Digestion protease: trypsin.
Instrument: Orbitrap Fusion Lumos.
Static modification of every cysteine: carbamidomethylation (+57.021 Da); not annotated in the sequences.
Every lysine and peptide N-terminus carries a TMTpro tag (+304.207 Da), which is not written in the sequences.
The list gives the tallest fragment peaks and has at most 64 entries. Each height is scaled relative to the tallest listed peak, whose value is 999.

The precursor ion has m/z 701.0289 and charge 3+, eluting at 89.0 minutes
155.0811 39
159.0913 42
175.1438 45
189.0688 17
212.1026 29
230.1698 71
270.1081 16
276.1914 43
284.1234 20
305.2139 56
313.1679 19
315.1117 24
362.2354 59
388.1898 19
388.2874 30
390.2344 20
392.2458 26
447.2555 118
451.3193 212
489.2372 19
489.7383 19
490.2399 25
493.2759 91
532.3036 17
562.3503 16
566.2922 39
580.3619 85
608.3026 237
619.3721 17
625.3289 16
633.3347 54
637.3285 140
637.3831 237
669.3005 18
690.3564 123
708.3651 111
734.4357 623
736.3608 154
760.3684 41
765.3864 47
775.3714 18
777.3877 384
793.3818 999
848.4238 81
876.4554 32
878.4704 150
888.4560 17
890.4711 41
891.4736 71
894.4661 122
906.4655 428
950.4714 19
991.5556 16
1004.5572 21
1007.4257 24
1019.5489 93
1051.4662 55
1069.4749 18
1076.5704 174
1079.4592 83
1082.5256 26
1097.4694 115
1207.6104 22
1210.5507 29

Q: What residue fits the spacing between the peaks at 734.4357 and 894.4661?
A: The distance between the peaks is 160.0304, which fits the residue mass of cysteine (C) with carbamidomethylation, 160.0306.

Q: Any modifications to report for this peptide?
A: No modifications to list.

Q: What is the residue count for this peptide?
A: A total of 14 residues.

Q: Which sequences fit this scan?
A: GMDQGLLGMCPGEK - 99%

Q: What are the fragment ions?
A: int(PG) (155.0811), int(GM) (189.0688), int(PGE) (284.1234), whole tag (305.2139), int(CPG) (315.1117), b1 (362.2354), y1 (451.3193), b2 (493.2759), y2-H2O (562.3503), y2 (580.3619), b3 (608.3026), y3-H2O (619.3721), y3 (637.3831), a4 (708.3651), y4 (734.4357), b4 (736.3608), a5 (765.3864), b5-H2O (775.3714), b5 (793.3818), y5-H2O (876.4554), a6 (878.4704), b6-H2O (888.4560), y5 (894.4661), b6 (906.4655), a7 (991.5556), b7 (1019.5489), b8 (1076.5704), y7 (1082.5256), b9 (1207.6104)

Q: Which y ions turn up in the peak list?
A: y1, y2, y3, y4, y5 and y7.